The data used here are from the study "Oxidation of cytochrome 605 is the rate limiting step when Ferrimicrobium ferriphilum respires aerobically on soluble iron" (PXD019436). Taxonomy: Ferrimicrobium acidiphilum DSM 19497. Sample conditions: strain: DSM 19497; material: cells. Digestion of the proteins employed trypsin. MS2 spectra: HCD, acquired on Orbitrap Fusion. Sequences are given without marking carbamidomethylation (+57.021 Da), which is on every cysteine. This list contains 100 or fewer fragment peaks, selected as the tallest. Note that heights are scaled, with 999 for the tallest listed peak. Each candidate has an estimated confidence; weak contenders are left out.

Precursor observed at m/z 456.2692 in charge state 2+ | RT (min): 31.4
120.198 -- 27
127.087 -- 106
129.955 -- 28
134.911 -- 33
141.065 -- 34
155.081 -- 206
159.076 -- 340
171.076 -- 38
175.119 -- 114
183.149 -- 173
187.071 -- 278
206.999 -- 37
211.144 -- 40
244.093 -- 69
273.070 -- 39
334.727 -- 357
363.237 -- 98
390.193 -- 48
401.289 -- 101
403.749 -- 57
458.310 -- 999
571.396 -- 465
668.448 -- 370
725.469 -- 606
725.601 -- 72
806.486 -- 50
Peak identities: {"y1 +R": 175.12, "y3 +LI": 401.29, "y4 +G": 458.31, "y5 +I": 571.40, "y6 +P": 668.45, "y6++": 334.73, "y7 +G": 725.47, "y7++": 363.24, "b2 +DA": 187.07, "b3 +G": 244.09, "a2": 159.08, "int(GP-CO)": 127.09, "int(GP)": 155.08, "int(PI-CO)": 183.15, "int(PI)": 211.14}
Best hit: DAGPIGLIR
Chance of being right: 99%
Could also be: none
PTMs: none
Chemical formula: C40H70N12O12
Bonds covered: 6 of 8
Taxon: Ferrimicrobium acidiphilum
Measured neutral mass: 910.524 Da
Residues the ladder does not order: D1-A2